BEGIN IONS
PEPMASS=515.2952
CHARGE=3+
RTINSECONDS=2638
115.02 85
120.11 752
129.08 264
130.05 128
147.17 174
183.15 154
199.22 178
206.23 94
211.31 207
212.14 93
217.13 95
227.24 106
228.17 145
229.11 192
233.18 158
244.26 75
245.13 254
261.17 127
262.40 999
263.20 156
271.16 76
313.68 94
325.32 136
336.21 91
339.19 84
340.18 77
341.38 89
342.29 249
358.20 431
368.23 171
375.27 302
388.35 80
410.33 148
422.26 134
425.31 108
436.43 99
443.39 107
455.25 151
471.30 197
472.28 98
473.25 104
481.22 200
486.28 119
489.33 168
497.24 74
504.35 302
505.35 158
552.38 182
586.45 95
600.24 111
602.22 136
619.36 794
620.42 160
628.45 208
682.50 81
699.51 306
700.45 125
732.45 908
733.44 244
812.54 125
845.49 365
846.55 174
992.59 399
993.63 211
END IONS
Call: VKNPLFLLDEIDK
P(correct): 99%
Not ruled out: none found
Chemical formula: C72H118N16O21
Cleavages seen: 10 of 12
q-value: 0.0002
Protein match: Lon protease (lon, P57549)
Marked peaks: 120.11 -> immonium F, 147.17 -> y1, 228.17 -> b2, 244.26 -> y2-H2O, 245.13 -> y2-NH3, 262.40 -> y2, 341.38 -> b6-H2O++, 342.29 -> b3, 375.27 -> y3, 422.26 -> b4-NH3, 486.28 -> y4-H2O, 497.24 -> y8++, 504.35 -> y4, 552.38 -> b5, 619.36 -> y5, 620.42 -> y5 M+1, 699.51 -> b6 or b12++, 732.45 -> y6, 733.44 -> y6 M+1, 812.54 -> b7, 845.49 -> y7, 846.55 -> y7 M+1, 992.59 -> y8, 993.63 -> y8 M+1

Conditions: The sample is from Buchnera aphidicola str. APS (Acyrthosiphon pisum). The sample: strain: APS (symbiont of Acyrthosiphon pisum); material: Buchnera cells isolated from pea aphids; host: Acyrthosiphon pisum line LSR1, 4th instar. Digestion of the proteins employed trypsin. The instrument in this experiment was Orbitrap Fusion. Low-resolution MS/MS; allow 0.5 m/z on fragment masses.